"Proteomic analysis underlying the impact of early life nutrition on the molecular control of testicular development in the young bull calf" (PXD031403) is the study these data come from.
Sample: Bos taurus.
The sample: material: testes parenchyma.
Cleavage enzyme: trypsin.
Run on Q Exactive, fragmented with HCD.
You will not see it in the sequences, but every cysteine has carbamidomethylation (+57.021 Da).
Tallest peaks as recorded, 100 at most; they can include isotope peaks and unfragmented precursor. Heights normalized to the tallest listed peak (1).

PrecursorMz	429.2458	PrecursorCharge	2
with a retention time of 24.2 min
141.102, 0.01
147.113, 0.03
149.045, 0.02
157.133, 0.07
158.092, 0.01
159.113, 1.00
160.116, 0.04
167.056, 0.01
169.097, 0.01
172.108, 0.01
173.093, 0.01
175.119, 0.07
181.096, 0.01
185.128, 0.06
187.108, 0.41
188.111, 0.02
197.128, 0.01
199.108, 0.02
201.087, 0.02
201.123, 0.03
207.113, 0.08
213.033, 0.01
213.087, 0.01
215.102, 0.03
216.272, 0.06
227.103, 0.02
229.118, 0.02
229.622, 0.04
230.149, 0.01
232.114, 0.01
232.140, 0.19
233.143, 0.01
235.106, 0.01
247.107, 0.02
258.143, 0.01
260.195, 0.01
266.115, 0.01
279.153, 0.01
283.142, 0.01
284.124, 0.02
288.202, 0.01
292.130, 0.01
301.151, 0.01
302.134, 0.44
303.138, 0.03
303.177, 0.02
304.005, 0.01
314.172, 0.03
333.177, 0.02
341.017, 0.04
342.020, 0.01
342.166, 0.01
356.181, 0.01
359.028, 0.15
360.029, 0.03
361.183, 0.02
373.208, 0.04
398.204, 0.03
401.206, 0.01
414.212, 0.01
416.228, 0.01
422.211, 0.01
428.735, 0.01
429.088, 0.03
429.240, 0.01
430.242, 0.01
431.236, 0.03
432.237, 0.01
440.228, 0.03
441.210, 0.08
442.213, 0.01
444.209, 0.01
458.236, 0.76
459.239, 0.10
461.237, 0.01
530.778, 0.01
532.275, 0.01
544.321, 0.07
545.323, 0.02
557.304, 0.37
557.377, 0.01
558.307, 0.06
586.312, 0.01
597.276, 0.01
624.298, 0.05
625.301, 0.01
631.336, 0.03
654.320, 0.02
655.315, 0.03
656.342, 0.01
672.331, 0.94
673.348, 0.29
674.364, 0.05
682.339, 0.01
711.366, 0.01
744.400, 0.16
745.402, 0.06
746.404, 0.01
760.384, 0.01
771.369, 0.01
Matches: {"IAELQQR": "90%"}
Formula: C36H64N12O12 | Theoretical neutral mass: 856.4767 Da | Precursor mass error: +0.4 ppm | Intensity explained: 9% | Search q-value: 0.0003 | Source protein: Nuclear mitotic apparatus protein 1 (NUMA1, A0ABI0P0E9) | Residues: 1918-1924 | Protein's organism: Bos taurus | Residues the ladder does not order: none
Fragment assignments: a2 at 157.133, y1-17 at 158.092, y1 at 175.119, b2 at 185.128, y2 at 303.177, b3 at 314.172, y3-17 at 414.212, y3 at 431.236, y3 iso1 at 432.237, y4 at 544.321, y4 iso1 at 545.323, y5-17 at 656.342, y6 at 744.400, y6 iso1 at 745.402, y6 iso2 at 746.404
Probable co-eluting peptide: SVDVPEGR (2+, m/z 429.72): b2 at 187.108, y2 at 232.140, b3 at 302.134, y3 at 361.183, b4 at 401.206, y4 at 458.236, y5 at 557.304, y6 at 672.331